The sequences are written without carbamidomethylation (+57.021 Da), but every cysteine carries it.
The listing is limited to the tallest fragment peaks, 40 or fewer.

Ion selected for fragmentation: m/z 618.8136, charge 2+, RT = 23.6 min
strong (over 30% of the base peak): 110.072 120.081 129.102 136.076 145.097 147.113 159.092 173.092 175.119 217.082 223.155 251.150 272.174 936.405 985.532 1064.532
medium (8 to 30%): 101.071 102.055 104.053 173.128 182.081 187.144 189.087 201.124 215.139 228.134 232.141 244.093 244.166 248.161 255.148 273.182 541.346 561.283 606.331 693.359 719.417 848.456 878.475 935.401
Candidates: {"TASEELMNTLK": "secure, 99%"}
Modified residues: none
Formula: C51H89N13O20S
Monoisotopic mass: 1235.6068 Da
Mass error: +4.8 ppm
Intensity explained: 30%
Bond coverage: 5 of 10
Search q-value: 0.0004
Taxon: Saccharomyces cerevisiae
What each peak is: 102.055 imm(E), 104.053 imm(M), 129.102 y1-18, 145.097 a2, 147.113 y1, 173.092 b2, 606.331 y5, 719.417 y6, 848.456 y7, 1064.532 y9

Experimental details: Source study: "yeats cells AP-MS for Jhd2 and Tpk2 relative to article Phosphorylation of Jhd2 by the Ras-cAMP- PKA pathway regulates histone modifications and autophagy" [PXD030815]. The material is from Saccharomyces cerevisiae. The sample: material: affinity-purified protein complexes from cell lysate; medium: YPD rich medium; time: grown to OD600 1.0; extract: anti-FLAG or IgG bead affinity purification, on-bead trypsin digest. The peptides result from digestion with trypsin. The instrument in this experiment was Q Exactive HF; ions were fragmented by HCD.